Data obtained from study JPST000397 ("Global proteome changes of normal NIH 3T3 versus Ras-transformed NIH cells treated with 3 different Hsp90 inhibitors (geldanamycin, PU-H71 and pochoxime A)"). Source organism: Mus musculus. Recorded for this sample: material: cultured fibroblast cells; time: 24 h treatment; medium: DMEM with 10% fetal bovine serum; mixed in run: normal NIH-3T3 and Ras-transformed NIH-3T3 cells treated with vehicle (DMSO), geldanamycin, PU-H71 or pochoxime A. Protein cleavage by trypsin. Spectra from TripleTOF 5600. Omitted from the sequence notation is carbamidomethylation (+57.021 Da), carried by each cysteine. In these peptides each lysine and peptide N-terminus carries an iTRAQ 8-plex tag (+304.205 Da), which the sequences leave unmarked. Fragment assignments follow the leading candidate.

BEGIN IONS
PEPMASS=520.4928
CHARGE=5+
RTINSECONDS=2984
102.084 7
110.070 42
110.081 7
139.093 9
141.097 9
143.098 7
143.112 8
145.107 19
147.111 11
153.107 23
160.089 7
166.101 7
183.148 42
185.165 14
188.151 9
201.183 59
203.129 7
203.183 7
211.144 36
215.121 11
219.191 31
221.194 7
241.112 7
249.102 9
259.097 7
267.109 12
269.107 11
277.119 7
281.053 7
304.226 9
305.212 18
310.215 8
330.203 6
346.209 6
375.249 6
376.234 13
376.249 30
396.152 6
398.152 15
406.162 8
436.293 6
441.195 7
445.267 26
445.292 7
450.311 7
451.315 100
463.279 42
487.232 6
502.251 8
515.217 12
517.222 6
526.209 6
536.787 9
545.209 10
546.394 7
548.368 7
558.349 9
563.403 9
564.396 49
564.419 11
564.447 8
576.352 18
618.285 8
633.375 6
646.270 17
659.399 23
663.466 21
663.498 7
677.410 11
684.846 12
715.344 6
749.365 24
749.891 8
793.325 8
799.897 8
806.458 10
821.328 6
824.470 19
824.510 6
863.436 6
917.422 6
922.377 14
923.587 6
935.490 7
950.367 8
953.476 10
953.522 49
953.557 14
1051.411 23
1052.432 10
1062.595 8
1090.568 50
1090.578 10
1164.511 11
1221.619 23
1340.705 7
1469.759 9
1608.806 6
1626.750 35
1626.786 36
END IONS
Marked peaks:
y1	451.315
y2	564.396
y3	663.466
b1	376.249
b2	463.279
b4	677.410
b5	824.470
b6	953.522
b7	1090.578
b8	1221.619
b9 2+	684.846
b10 2+	749.365
b11	1626.786
b12 2+	863.436
b2-H2O	445.267
b3-H2O	558.349
b4-H2O	659.399
b5-H2O	806.458
b7-H2O 2+	536.787
a3	548.368
Imm-H	110.070
intact tag	305.212
ID: ASITFEHMFEEVPIVIK [99%]
Modified residues: only the fixed ones; Molecular formula: C107[13C]14H192N26[15N]2O32S; Explained intensity: 39%; Backbone bonds with an ion: 14 of 16; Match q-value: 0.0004; From protein: Eukaryotic translation initiation factor 3 subunit H (Eif3h, Q91WK2); Protein positions: 190-206; Precursor neutral mass: 2597.428 Da